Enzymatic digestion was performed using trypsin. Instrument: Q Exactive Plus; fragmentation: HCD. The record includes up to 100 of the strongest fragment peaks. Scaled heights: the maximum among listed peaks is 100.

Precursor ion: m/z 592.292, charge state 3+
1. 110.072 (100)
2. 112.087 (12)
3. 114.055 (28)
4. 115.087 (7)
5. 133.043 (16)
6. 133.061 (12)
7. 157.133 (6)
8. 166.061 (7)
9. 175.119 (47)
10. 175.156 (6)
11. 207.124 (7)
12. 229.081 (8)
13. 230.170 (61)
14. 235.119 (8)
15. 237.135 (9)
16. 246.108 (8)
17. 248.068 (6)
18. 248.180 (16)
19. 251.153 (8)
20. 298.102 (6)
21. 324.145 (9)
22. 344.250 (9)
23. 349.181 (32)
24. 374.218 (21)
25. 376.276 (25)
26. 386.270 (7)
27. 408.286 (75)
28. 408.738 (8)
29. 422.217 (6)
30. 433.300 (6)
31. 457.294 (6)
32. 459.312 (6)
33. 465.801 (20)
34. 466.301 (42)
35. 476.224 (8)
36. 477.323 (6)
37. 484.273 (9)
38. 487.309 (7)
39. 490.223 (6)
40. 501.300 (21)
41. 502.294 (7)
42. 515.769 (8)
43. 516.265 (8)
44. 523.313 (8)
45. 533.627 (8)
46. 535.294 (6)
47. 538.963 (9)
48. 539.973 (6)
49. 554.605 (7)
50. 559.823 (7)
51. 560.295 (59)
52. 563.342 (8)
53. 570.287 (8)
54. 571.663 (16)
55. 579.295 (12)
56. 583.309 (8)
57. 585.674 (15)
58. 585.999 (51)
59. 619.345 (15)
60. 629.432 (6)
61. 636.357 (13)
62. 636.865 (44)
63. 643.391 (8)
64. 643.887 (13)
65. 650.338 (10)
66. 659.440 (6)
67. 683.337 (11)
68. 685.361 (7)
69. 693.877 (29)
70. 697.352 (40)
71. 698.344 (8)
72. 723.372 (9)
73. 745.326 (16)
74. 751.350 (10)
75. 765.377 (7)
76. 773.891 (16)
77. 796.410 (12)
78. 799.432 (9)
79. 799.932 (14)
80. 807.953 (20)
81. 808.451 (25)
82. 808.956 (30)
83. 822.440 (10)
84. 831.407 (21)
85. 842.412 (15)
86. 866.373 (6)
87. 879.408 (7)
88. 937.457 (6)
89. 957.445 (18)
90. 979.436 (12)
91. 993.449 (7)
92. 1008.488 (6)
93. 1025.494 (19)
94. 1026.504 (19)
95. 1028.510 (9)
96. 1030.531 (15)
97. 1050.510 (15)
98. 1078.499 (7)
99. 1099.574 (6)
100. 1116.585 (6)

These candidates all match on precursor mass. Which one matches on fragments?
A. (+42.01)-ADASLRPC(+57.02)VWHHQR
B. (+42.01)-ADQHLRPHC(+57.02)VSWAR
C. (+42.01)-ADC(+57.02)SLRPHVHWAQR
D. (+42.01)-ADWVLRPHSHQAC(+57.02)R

(+42.01)-ADC(+57.02)SLRPHVHWAQR, listed as C.

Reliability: very strong
Explained peaks:
mz,ion
175.12,y1
374.22,y3
560.30,y4
697.35,y5
349.18,y5^2+
796.41,y6
1030.53,y8
515.77,y8^2+
693.88,y11^2+
773.89,y12^2+
516.27,y12^3+
831.41,y13^2+
554.61,y13^3+
114.06,b1
229.08,b2
745.33,b6
979.44,b8
490.22,b8^2+
1078.50,b9
685.36,y11-17^2+
765.38,y12-17^2+
1050.51,a9
110.07,imm H
112.09,imm R-17
133.04,imm C(cam)